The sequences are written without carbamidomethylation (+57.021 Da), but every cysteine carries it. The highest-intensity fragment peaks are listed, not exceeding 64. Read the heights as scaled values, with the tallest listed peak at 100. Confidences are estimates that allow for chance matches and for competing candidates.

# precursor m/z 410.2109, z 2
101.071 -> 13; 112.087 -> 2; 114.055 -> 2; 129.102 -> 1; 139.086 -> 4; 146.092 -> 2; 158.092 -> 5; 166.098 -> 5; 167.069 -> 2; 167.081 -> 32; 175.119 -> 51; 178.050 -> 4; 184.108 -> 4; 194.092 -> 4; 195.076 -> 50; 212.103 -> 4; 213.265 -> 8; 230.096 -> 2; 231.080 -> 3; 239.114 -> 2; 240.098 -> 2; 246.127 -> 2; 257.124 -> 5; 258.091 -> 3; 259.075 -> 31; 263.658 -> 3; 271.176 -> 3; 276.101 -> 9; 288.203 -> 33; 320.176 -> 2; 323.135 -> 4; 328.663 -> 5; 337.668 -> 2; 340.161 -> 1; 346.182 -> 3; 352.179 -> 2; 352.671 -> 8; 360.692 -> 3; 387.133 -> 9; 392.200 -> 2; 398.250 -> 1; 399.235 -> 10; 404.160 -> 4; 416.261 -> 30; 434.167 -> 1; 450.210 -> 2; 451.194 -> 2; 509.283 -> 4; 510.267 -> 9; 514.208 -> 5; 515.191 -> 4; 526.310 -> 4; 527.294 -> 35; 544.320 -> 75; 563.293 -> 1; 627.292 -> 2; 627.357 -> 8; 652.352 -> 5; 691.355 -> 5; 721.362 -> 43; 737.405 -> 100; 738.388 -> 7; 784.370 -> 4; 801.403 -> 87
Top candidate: none found
Measured neutral mass: 818.407 Da

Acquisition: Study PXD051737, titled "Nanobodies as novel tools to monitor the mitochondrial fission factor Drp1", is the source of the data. Sampled organism(s): Homo sapiens. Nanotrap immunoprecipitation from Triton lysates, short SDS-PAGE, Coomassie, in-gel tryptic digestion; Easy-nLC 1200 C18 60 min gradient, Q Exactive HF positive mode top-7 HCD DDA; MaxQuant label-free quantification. Conditions of this sample: strain: U2OS; material: cell lysate pull-down (bound fraction); extract: nanotrap immunoprecipitation. Proteins were proteolysed with trypsin. Data were collected on Q Exactive HF. Note that fragments of known charge are reported as if singly charged.